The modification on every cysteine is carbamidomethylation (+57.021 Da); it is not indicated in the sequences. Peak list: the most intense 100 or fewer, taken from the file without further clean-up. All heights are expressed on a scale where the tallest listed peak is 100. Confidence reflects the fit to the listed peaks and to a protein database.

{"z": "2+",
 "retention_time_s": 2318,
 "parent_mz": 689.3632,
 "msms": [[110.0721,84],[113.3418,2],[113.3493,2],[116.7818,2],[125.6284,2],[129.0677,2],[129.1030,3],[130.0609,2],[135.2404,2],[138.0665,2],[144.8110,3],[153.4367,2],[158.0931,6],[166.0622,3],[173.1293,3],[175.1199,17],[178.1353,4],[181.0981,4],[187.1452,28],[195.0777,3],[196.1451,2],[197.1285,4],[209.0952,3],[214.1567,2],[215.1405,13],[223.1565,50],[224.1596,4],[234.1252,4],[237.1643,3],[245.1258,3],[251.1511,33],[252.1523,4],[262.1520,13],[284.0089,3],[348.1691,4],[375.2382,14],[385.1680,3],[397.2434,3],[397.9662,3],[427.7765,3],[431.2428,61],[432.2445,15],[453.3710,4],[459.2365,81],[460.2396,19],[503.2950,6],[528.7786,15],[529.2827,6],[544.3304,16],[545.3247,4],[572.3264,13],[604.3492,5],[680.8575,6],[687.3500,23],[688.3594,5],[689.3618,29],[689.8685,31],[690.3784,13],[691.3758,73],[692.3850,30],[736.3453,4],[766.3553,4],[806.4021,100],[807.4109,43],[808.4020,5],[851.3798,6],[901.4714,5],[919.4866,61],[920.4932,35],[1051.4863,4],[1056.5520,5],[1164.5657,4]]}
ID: (pyro)-QPIHLDSTQLSR (99%)
Elemental formula: C59H96N18O20 | Calculated mass: 1376.7048 Da | Mass error: +5.1 ppm | Backbone bonds with an ion: 10 of 11 | Protein match: Kinetochore protein Spc24 (SPC24, Q8NBT2) | Residues the ladder does not order: Q1-P2
Ion assignments:
y7	806.4021
imm(H)	110.0721
b4	459.2365
y6	691.3758
a4	431.2428
y8	919.4866
internal IH-CO	223.1565
y7 isotope	807.4109
y8 isotope	920.4932
internal IH	251.1511
prec++ isotope	689.8685
y6 isotope	692.3850
prec++	689.3618
b6	687.3500
b4 isotope	460.2396
y1	175.1199
a5	544.3304
a4 isotope	432.2445
y9++	528.7786
y3	375.2382
b5	572.3264
y2	262.1520
y4	503.2950
prec-NH3++	680.8575
y1-NH3	158.0931
y9++ isotope	529.2827
y5	604.3492
y9	1056.5520
b6 isotope	688.3594
y8-H2O	901.4714
a2	181.0981
internal IH isotope	252.1523
internal IH-CO isotope	224.1596
y2-NH3	245.1258
b2	209.0952

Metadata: Sample from Homo sapiens. Fragmentation method: HCD.